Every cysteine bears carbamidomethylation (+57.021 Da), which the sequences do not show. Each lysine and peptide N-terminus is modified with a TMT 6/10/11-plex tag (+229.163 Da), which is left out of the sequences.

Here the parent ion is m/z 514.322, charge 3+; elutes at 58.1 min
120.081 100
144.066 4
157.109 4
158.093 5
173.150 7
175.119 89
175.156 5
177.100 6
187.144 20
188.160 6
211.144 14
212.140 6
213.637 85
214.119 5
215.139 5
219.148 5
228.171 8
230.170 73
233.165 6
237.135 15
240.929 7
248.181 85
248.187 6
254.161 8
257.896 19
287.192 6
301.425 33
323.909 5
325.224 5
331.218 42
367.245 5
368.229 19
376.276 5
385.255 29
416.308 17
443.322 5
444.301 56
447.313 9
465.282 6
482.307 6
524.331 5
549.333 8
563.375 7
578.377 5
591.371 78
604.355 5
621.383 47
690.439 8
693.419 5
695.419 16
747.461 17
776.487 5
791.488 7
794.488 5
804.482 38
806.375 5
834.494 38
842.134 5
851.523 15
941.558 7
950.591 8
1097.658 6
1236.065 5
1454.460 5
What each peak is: 175.119 = y1 +R, 385.255 = y3 +PL, 851.523 = y8, 950.591 = y9 +V, 1097.658 = y10 +F, 549.333 = y10²⁺, 331.218 = b1 +T, 444.301 = b2 +I, 591.371 = b3 +F, 690.439 = b4 +V, 747.461 = b5 +G, 804.482 = b6 +G, 157.109 = y1-H2O, 158.093 = y1-NH3, 367.245 = y3-H2O, 368.229 = y3-NH3, 524.331 = y4-NH3, 621.383 = y5-NH3, 834.494 = y8-NH3, 416.308 = a2, 563.375 = a3, 776.487 = a6, 211.144 = internal PL, 214.119 = internal VGG, 254.161 = internal PR, 120.081 = immonium F, 230.170 = cleaved tag
Suggested sequence: TIFVGGVPRPLR - firm, 99%
Elemental formula: C69[13C]4H122N19[15N]O16
Matched intensity: 63%
Bond coverage: 8 of 11
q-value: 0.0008
Neutral mass: 1539.944 Da

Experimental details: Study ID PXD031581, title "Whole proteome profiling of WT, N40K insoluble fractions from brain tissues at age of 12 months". The biological source of the sample is Mus musculus. Recorded for this sample: run type: fraction series; material: hippocampus; time: 12 months of age; extract: RIPA-insoluble fraction (8 M urea, 2% SDS); tmt mix: wild type and N40K transgenic; fraction: 32. Cleavage enzyme: trypsin. Mass spectrometer Q Exactive HF, fragmentation HCD.